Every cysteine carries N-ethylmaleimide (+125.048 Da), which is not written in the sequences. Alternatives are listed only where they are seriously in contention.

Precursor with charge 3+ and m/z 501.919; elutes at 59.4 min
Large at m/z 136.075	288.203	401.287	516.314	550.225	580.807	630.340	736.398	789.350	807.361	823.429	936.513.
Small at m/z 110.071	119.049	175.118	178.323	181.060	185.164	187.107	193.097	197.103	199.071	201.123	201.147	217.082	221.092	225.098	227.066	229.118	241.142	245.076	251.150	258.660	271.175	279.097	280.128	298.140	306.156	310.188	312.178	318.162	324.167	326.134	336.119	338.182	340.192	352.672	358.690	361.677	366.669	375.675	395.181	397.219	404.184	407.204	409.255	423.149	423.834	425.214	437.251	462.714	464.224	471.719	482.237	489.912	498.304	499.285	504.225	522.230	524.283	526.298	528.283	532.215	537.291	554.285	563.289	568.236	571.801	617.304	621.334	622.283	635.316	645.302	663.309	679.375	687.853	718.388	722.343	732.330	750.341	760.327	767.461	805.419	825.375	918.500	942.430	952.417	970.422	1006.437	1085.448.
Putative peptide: EDVSHLSGYDLLR, firm, 99%
PTMs: none
Molecular formula: C65H102N18O23
Monoisotopic mass: 1502.7365 Da
Order taken from the database: none
What each peak is:
110.071 → imm(H)
136.075 → imm(Y)
175.118 → y1+
187.107 → VS internal
193.097 → GY-CO internal
197.103 → SH-CO internal
201.123 → LS internal
201.147 → y3++
217.082 → a2+
221.092 → GY internal
225.098 → SH internal
227.066 → b2-H2O+
229.118 → DL internal
245.076 → b2+
251.150 → HL internal
258.660 → y4++
271.175 → y2-NH3+
279.097 → YD internal
288.203 → y2+
306.156 → VSH-H2O internal
324.167 → VSH internal
326.134 → b3-H2O+
336.119 → GYD internal
338.182 → SHL internal
340.192 → y5++
375.675 → b7-H2O++
401.287 → y3+
404.184 → b8-H2O++
423.149 → SGYD internal
425.214 → SHLS internal
437.251 → VSHL internal
498.304 → y4-H2O+
499.285 → y4-NH3+
516.314 → y4+
528.283 → y9-H2O++
537.291 → y9++
550.225 → b5-H2O+
568.236 → b5+
571.801 → y10-H2O++
580.807 → y10++
621.334 → y11-H2O++
630.340 → y11++
663.309 → b6-H2O+
679.375 → y5+
687.853 → y12++
718.388 → y6-H2O+
736.398 → y6+
750.341 → b7-H2O+
805.419 → y7-H2O+
807.361 → b8-H2O+
823.429 → y7+
825.375 → b8+
918.500 → y8-H2O+
936.513 → y8+
970.422 → b9-H2O+
1085.448 → b10-H2O+

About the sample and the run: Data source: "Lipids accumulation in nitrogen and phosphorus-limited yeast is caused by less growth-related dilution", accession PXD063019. Species listed for the study: Yarrowia lipolytica and Rhodotorula toruloides. Sample conditions: strain: IFO0880; material: cells; method: label-free data-dependent acquisition, Orbitrap Fusion Lumos. The digesting enzyme was trypsin. MS2 fragmentation method: HCD.